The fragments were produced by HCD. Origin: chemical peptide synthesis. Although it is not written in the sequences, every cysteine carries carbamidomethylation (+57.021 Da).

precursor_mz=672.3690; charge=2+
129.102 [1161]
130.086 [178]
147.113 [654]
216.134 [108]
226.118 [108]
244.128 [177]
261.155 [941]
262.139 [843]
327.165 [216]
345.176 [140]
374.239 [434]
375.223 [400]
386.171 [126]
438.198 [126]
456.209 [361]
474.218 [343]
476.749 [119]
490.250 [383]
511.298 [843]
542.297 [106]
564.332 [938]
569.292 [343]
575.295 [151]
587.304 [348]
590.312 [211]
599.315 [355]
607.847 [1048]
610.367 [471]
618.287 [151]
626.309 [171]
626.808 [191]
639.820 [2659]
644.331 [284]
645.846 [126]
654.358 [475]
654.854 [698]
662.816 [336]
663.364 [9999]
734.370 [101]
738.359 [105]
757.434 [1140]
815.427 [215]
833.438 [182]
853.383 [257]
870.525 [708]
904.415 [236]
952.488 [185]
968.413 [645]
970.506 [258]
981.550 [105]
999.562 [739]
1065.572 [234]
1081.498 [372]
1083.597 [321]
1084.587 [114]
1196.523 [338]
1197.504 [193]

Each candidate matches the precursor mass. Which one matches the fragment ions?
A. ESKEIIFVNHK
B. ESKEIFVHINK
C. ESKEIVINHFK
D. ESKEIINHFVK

B
Matching b and y ions: 10 for A, 18 for B, 10 for C and 10 for D.

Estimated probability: 0.99
Fragment annotation: p-H2O++ at 663.36; y1-H2O at 129.10; y6 at 757.43; y10++ at 607.85; y2 at 261.16; y9++ at 564.33; y4 at 511.30; y8 at 999.56; y7 at 870.53; y1 at 147.11; y5 at 610.37; y3 at 374.24; b4-H2O at 456.21; b10++ at 599.32; b5 at 587.30; b4 at 474.22; b5-H2O at 569.29; b8 at 970.51; b9-H2O at 1065.57; b3-H2O at 327.17; b7-H2O at 815.43; b10-H2O++ at 590.31; b8-H2O at 952.49; b7 at 833.44; y1-NH3 at 130.09; y2-NH3 at 244.13; b3 at 345.18; b8-H2O++ at 476.75; internal-SK at 216.13; b9++ at 542.30; y8-H2O at 981.55; b6 at 734.37